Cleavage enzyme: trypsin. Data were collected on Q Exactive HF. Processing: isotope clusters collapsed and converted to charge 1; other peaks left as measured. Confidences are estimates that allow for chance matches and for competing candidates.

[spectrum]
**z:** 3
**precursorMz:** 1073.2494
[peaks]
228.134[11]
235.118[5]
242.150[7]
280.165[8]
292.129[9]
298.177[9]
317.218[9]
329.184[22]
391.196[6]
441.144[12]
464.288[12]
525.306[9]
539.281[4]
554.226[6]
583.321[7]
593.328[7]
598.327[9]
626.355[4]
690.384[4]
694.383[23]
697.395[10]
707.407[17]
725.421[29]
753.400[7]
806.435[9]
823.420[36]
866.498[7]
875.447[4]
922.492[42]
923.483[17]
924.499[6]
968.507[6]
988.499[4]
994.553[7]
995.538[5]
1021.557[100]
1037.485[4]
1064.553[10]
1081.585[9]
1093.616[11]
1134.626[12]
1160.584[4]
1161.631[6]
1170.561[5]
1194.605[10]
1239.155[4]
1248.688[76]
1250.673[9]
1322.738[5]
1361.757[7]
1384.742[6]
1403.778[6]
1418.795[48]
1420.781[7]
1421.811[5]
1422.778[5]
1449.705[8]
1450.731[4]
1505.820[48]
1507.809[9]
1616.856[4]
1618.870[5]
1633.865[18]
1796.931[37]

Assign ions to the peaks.
317.218	y3 +GLK
464.288	y4 +F
593.328	y5 +E
694.383	y6 +T
823.420	y7 +E
922.492	y8 +V
1021.557	y9 +V
1134.626	y10 +I
1248.688	y11 +N
1361.757	y12 +I
1418.795	y13 +G
1505.820	y14 +S
1633.865	y15 +Q
1796.931	y16 +Y
329.184	b3 +TNL
525.306	b5 +PV
626.355	b6 +T
725.421	b7 +V
968.507	b10 +GEG
1081.585	b11 +L
1322.738	b13 +IQ
1421.811	b14 +V
1616.856	y15-NH3
707.407	b7-H2O
1064.553	b11-NH3
1403.778	b14-H2O
228.134	int(NL)
242.150	int(IQ)
280.165	int(PVT-H2O)
292.129	int(YQ)
298.177	int(PVT)
391.196	int(QVY)

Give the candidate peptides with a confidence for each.
TNLPVTVGEGLIQVYQSGINIVVETEFGLK, probability 99%

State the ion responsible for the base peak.
The m/z 1021.557 peak is y9, meaning the last 9 residues (VVETEFGLK), charge 1+.

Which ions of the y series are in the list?
y3, y4, y5, y6, y7, y8, y9, y10, y11, y12, y13, y14, y15 and y16.